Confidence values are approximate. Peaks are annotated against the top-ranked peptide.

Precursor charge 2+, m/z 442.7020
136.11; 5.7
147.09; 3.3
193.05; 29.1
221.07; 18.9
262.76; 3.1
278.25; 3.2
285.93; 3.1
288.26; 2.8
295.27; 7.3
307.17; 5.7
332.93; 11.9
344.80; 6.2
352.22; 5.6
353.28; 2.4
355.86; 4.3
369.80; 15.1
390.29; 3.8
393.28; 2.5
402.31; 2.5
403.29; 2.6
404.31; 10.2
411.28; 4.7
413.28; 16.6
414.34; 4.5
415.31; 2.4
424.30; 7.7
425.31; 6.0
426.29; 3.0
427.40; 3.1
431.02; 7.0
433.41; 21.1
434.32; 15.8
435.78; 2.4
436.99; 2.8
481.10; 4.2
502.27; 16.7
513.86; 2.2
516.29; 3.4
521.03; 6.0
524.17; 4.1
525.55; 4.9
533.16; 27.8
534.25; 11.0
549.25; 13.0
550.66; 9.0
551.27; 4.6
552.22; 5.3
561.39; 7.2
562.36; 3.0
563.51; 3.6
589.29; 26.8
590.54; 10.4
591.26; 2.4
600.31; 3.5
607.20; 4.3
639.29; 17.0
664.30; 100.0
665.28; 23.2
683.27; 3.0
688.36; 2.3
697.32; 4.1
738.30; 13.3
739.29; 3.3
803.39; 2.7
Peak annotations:
664.30: y(5)
193.05: a(2)
533.16: y(4)
665.28: y(5) isotope
221.07: b(2)
738.30: b(6)
332.93: y(5)²⁺ or y(2)
404.31: y(3)
136.11: immonium Y
352.22: b(3)
552.22: b(5)
481.10: b(4)
516.29: y(4)-NH3
739.29: b(6) isotope
147.09: y(1)
Proposed sequence: GYMEAWK
Match confidence: high
Also possible: none
Calculated mass: 883.3898 Da | Precursor error: -0.4 ppm | Share of listed intensity explained: 45% | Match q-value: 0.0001 | Measured neutral mass: 883.389 Da

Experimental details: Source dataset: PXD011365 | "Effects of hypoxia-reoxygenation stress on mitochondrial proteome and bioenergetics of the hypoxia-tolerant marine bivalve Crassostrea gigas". The sample originates from Magallana gigas. Protein digestion was performed with trypsin. Fragment m/z values are accurate only to about 0.5.